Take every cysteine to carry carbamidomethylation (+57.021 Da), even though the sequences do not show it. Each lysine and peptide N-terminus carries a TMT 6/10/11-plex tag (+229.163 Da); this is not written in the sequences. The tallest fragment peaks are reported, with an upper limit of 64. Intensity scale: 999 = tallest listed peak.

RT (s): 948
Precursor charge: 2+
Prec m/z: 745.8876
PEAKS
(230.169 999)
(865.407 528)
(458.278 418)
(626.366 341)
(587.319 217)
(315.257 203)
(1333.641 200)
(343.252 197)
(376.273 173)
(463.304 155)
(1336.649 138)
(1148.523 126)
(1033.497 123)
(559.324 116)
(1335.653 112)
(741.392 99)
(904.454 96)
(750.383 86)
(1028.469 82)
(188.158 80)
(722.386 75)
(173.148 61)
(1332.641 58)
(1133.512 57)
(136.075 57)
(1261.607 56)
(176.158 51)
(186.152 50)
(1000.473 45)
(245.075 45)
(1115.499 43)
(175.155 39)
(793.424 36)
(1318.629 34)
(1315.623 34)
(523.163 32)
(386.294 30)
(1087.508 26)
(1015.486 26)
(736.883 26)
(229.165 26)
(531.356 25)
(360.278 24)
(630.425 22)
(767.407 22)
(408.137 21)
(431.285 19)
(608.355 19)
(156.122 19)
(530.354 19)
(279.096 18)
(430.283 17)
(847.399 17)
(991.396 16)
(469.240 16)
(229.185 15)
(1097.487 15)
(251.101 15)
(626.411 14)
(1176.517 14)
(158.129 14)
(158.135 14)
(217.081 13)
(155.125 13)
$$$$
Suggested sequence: IDEYDYSK [0.99]
Mods: only the fixed ones; Chemical formula: C62[13C]8H105N11[15N]2O22; Theoretical neutral mass: 1489.7706 Da; Precursor error: -6.7 ppm; Matched intensity: 77%; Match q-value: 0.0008; Neutral mass: 1489.761 Da; Order not shown by the fragments: none
Explained peaks: 230.169 is intact tag; 865.407 is b(5); 458.278 is b(2); 626.366 is y(3); 587.319 is b(3); 315.257 is a(1); 343.252 is b(1); 376.273 is y(1); 463.304 is y(2); 1148.523 is y(7); 1033.497 is y(6); 559.324 is a(3); 741.392 is y(4); 904.454 is y(5); 750.383 is b(4); 1028.469 is b(6); 722.386 is a(4); 136.075 is Imm-Y; 1000.473 is a(6); 245.075 is int. DE; 1115.499 is b(7); 523.163 is int. DEYD; 1087.508 is a(7); 1015.486 is y(6)-H2O; 736.883 is prec-H2O++; 408.137 is int. DEY; 608.355 is y(3)-H2O; 279.096 is int. YD; 430.283 is a(2); 847.399 is b(5)-H2O; 1097.487 is b(7)-H2O; 251.101 is int. YS; 217.081 is int. DE-CO

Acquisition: The peptides come from proteins digested with trypsin. Fragment ions were generated by HCD.